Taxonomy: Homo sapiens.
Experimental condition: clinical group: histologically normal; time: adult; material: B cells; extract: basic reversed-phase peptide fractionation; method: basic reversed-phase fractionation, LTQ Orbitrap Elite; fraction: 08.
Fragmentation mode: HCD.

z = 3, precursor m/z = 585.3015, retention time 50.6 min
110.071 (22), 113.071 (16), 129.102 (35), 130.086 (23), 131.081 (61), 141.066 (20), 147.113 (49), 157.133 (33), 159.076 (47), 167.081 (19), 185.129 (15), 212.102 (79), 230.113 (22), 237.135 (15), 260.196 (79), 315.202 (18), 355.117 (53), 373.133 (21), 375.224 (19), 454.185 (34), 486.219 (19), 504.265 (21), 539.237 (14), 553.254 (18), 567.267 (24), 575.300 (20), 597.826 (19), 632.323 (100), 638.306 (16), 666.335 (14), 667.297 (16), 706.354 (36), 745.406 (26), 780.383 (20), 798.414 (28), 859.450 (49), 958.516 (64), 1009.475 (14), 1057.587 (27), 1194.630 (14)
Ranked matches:
* ASAIGC[+57.0215]HVVNIGAEDLK (near certain, 99%)
Modified residues: carbamidomethylation on C6 | Elemental formula: C74H124N22O25S | Monoisotopic mass: 1752.8829 Da | Precursor mass error: -0.1 ppm | Matched intensity: 82% | Protein match: Plastin-2 (LCP1, P13796) | Position in protein: 201-217
Assigned peaks:
mz,ion
147.113,y(1)
260.196,y(2)
375.224,y(3)
504.265,y(4)
575.300,y(5)
632.323,y(6)
745.406,y(7)
859.450,y(8)
958.516,y(9)
1057.587,y(10)
597.826,y(11)²⁺
706.354,y(13)²⁺
798.414,y(15)²⁺
159.076,b(2)
230.113,b(3)
129.102,y(1)-H2O
130.086,y(1)-NH3
141.066,b(2)-H2O
212.102,b(3)-H2O
131.081,a(2)
157.133,int(AI-CO)
185.129,int(AI)
237.135,int(HV)
355.117,int(GC[+57.0215]H)
373.133,int(GAED)
454.185,int(GC[+57.0215]HV)
110.071,Imm-H